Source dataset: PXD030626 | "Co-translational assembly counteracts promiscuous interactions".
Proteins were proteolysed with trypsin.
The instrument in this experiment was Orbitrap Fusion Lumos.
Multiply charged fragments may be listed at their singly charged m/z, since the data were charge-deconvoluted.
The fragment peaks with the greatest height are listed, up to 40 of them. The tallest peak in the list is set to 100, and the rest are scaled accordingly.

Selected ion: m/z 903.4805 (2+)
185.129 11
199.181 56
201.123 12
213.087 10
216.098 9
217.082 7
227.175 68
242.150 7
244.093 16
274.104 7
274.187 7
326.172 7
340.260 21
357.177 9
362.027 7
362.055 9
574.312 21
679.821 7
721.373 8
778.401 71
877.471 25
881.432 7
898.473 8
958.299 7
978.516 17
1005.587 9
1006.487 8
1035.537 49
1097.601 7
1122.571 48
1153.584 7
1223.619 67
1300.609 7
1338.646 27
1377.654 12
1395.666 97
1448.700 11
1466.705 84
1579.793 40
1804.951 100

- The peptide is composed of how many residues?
  It contains 17 residues.

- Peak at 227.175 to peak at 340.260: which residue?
  Between the peaks lies a gap of 113.085, matching leucine or isoleucine (L/I), for which the residue mass is 113.084.

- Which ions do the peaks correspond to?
  185.129 = int. IA, 199.181 = a2, 201.123 = int. TV, 217.082 = int. DT, 227.175 = b2, 242.150 = int. IAG, 244.093 = int. AGD, 274.104 = int. GDT, 274.187 = y2, 340.260 = b3, 357.177 = int. IAGD, 574.312 = y4, 721.373 = y5, 778.401 = y6, 877.471 = y7, 978.516 = y8, 1035.537 = y9, 1122.571 = y10, 1223.619 = y11, 1338.646 = y12, 1377.654 = y13-H2O, 1395.666 = y13, 1448.700 = y14-H2O, 1466.705 = y14, 1579.793 = y15

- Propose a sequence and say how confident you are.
  LIIAGDTSGTVGFWNVR
Est. probability: 0.99